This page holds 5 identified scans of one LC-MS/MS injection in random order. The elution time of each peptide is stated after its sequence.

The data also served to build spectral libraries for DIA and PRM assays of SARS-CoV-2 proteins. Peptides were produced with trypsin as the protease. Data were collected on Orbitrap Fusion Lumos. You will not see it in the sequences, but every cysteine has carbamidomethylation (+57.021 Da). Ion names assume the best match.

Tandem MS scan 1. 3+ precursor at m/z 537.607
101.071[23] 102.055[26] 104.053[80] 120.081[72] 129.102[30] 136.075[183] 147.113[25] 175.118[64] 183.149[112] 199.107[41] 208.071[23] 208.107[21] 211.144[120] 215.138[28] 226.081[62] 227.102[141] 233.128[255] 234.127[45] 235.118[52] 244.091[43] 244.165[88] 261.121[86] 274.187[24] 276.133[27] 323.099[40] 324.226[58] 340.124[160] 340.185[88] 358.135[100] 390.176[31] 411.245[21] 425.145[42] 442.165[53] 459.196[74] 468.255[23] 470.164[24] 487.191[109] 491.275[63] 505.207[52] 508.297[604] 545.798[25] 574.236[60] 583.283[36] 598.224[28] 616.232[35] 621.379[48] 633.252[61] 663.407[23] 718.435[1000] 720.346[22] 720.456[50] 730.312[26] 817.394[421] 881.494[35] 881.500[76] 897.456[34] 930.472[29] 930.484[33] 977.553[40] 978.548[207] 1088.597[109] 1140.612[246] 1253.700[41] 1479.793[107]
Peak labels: 175.118 [y1+ +R] | 274.187 [y2+ +V] | 411.245 [y3+ +H] | 508.297 [y4+ +P] | 621.379 [y5+ +L] | 718.435 [y6+ +P] | 881.500 [y7+ +Y] | 978.548 [y8+ +P] | 244.091 [b2+ +EN] | 358.135 [b3+ +N] | 505.207 [b4+ +F] | 633.252 [b5+ +Q] | 730.312 [b6+ +P] | 491.275 [y4-NH3+] | 226.081 [b2-H2O+] | 340.124 [b3-H2O+] | 487.191 [b4-H2O+] | 616.232 [b5-NH3+] | 102.055 [a1+] | 183.149 [internal PL-CO] | 211.144 [internal PL] | 233.128 [internal PY-CO] | 235.118 [internal PH] | 261.121 [internal PY] | 276.133 [internal FQ] | 390.176 [internal NFQ] | 101.071 [imm(Q)] | 120.081 [imm(F)] | 136.075 [imm(Y)]
Rank 1: ENNFQPYPLPHVR - 99%
Elution time: 9.3 minutes

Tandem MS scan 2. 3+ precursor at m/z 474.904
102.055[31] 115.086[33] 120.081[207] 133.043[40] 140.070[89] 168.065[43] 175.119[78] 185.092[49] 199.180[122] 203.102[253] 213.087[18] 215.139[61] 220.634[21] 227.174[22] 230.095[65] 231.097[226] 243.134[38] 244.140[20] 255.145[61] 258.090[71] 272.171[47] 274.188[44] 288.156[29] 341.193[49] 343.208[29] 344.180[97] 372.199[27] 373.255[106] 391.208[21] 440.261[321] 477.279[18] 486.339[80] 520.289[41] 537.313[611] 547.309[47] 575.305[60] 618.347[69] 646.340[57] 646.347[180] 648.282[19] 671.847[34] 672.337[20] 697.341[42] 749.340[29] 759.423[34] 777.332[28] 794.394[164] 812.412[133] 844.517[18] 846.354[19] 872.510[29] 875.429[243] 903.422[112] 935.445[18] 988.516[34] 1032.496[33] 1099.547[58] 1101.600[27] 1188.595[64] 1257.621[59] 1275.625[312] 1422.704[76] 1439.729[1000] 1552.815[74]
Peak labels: 175.119 [y1+ +R] | 274.188 [y2+ +V] | 373.255 [y3+ +V] | 486.339 [y4+ +L] | 935.445 [y7+ +CEC] | 1032.496 [y8+ +P] | 1188.595 [y9+ +R] | 1275.625 [y10+ +S] | 391.208 [b3+ +FSR] | 777.332 [b6+ +PCE] | 1257.621 [y10-H2O+] | 749.340 [a6+] | 102.055 [imm(E)] | 120.081 [imm(F)] | 133.043 [imm(C(cam))]
Rank 1: FSRPCECLVVR - 99%
Elution time: 6.9 minutes

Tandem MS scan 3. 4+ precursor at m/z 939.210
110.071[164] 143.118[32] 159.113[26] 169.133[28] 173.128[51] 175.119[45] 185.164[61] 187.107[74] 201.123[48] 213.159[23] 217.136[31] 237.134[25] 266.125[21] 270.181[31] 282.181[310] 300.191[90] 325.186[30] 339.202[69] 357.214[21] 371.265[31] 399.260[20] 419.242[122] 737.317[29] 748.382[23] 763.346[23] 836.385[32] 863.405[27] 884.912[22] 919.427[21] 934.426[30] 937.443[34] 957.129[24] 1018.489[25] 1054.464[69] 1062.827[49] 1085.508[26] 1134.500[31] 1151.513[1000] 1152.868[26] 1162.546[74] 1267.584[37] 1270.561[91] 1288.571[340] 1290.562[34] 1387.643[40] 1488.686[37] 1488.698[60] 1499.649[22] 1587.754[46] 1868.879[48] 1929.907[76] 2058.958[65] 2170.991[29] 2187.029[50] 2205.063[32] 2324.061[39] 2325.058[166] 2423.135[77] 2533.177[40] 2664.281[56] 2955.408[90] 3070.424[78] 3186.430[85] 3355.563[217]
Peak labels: 175.119 [y1+ +R] | 419.242 [y3+ +ML] | 1054.464 [y9+] | 1151.513 [y10+ +P] | 1288.571 [y11+ +H] | 1387.643 [y12+ +V] | 1488.686 [y13+ +T] | 1587.754 [y14+ +V] | 1929.907 [y18+] | 2058.958 [y19+ +E] | 2187.029 [y20+ +Q] | 2324.061 [y21+ +H] | 1162.546 [y21++] | 2423.135 [y22+ +V] | 2664.281 [y24+ +LQ] | 2955.408 [y27+ +SGF] | 3070.424 [y28+ +D] | 3355.563 [y31+ +GLD] | 187.107 [b2+ +VS] | 300.191 [b3+ +I] | 399.260 [b4+ +V] | 1270.561 [y11-H2O+] | 2533.177 [y23-H2O+] | 1267.584 [y23-NH3++] | 282.181 [b3-H2O+] | 159.113 [a2+] | 371.265 [a4+] | 173.128 [internal SI-CO] | 185.164 [internal IV-CO] | 201.123 [internal SI] | 213.159 [internal IV] | 237.134 [internal VH] | 266.125 [internal HQ] | 270.181 [internal IVG] | 357.214 [internal SIVG] | 110.071 [imm(H)]
Rank 1: VSIVGLDDSGFLQVHQEGGEVVTVHPDGNSFDMLR - 99%
Elution time: 14.7 minutes

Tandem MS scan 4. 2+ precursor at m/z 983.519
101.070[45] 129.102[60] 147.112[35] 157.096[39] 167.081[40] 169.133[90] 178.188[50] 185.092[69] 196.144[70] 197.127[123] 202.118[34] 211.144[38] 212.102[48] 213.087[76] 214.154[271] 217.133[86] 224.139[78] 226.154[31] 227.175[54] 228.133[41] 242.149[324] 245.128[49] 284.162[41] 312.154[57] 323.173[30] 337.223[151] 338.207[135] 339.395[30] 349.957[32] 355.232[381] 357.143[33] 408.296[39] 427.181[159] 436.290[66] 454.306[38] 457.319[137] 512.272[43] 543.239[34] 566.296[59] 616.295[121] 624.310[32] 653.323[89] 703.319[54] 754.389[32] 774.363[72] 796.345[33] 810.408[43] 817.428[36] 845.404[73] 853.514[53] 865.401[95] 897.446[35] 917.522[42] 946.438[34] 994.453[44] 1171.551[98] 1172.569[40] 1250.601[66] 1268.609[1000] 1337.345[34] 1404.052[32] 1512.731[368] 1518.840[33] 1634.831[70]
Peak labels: 147.112 [y1+ +K] | 616.295 [y5+] | 703.319 [y6+ +S] | 774.363 [y7+ +A] | 845.404 [y8+ +A] | 946.438 [y9+ +T] | 1171.551 [y11+ +PQ] | 1268.609 [y12+ +P] | 1512.731 [y14+ +PF] | 242.149 [b2+ +QI] | 355.232 [b3+ +L] | 454.306 [b4+ +V] | 129.102 [y1-H2O+] | 1250.601 [y12-H2O+] | 224.139 [b2-H2O+] | 337.223 [b3-H2O+] | 338.207 [b3-NH3+] | 436.290 [b4-H2O+] | 101.070 [a1+] | 214.154 [a2+] | 157.096 [internal SP-CO] | 167.081 [internal SP-H2O] | 169.133 [internal VP-CO] | 185.092 [internal SP] | 197.127 [internal VP] | 213.087 [internal PD] | 217.133 [internal PF-CO] | 227.175 [internal IL] | 245.128 [internal PF] | 323.173 [internal PPQ] | 566.296 [internal PPQTAA]
Rank 1: QILVPFPPQTAASPDEQK - 99%
Elution time: 12.7 minutes

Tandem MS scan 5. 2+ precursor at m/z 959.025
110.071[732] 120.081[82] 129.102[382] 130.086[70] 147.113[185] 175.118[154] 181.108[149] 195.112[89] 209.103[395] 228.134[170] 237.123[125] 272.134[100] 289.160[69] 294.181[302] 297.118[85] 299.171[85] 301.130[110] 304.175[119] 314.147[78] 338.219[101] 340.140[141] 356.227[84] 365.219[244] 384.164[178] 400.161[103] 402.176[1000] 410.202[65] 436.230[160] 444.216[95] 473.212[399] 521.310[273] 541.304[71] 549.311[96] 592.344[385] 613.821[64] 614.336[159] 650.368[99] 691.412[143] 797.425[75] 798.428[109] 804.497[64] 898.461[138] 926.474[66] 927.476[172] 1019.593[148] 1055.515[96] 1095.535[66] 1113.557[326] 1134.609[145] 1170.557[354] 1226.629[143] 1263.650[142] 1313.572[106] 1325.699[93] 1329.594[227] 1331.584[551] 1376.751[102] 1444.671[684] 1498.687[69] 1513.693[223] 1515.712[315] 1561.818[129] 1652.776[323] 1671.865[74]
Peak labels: 147.113 [y1+ +K] | 294.181 [y2+ +F] | 365.219 [y3+ +A] | 521.310 [y5+ +GV] | 592.344 [y6+ +A] | 691.412 [y7+ +V] | 804.497 [y8+ +L] | 1019.593 [y10+ +SQ] | 1134.609 [y11+ +D] | 1263.650 [y12+ +E] | 1376.751 [y13+ +L] | 1561.818 [y16+ +GGA] | 356.227 [b3+ +KVQ] | 541.304 [b6+ +GGA] | 898.461 [b9+ +LED] | 1113.557 [b11+ +SQ] | 1226.629 [b12+ +L] | 613.821 [b12++] | 1325.699 [b13+ +V] | 129.102 [y1-H2O+] | 130.086 [y1-NH3+] | 1671.865 [y17-H2O+] | 338.219 [b3-H2O+] | 1095.535 [b11-H2O+] | 228.134 [internal VAG] | 299.171 [internal GGAL] | 314.147 [internal QGGA] | 120.081 [imm(F)]
Rank 1: KVQGGALEDSQLVAGVAFK - 99%
Probable co-eluting peptide: TYHALCNEEFTIFNR, 2+, precursor 957.94. Ions: 175.118 [y1+] | 289.160 [y2+] | 402.176 [b3+] | 436.230 [y3+] | 473.212 [b4+] | 549.311 [y4+] | 797.425 [y6+] | 926.474 [y7+] | 1055.515 [y8+] | 1329.594 [y10+]
Elution time: 10.7 minutes